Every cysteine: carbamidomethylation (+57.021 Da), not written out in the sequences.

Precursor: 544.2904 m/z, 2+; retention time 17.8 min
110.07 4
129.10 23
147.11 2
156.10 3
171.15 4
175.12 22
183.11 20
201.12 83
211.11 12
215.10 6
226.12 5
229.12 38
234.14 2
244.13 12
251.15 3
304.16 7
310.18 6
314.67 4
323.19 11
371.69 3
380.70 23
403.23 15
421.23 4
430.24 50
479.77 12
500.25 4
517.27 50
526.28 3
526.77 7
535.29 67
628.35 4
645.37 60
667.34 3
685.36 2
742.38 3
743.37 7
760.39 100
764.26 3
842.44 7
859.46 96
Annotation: y1 +R (175.12), y2 +E (304.16), y3 +V (403.23), y4 +N (517.27), y5 +K (645.37), y5(2+) (323.19), y6 +D (760.39), y6(2+) (380.70), y7 +V (859.46), y7(2+) (430.24), y8(2+) +V (479.77), b2 +EV (229.12), b6 (685.36), y4-17 (500.25), y5-17 (628.35), y5-17(2+) (314.67), y6-18 (742.38), y6-17 (743.37), y6-18(2+) (371.69), y7-17 (842.44), y7-18(2+) (421.23), b2-18 (211.11), b3-18 (310.18), b6-18 (667.34), a2 (201.12), precursor-18(2+) (535.29), internal VD (215.10), internal DK (244.13)
Ranked matches:
1) EVVDKNVER, probability 99%
Modifications: none | Molecular formula: C45H78N14O17 | Precursor error: -0.6 ppm | Share of listed intensity explained: 90% | Bond coverage: 8 of 8 | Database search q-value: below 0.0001

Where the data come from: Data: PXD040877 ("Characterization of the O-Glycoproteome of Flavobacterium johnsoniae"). Sample from Flavobacterium johnsoniae UW101. Experimental condition: strain: UW101; extract: SDS-PAGE gel bands, trypsin digest. Proteolytic enzyme: trypsin. These spectra were measured on Orbitrap Fusion Lumos.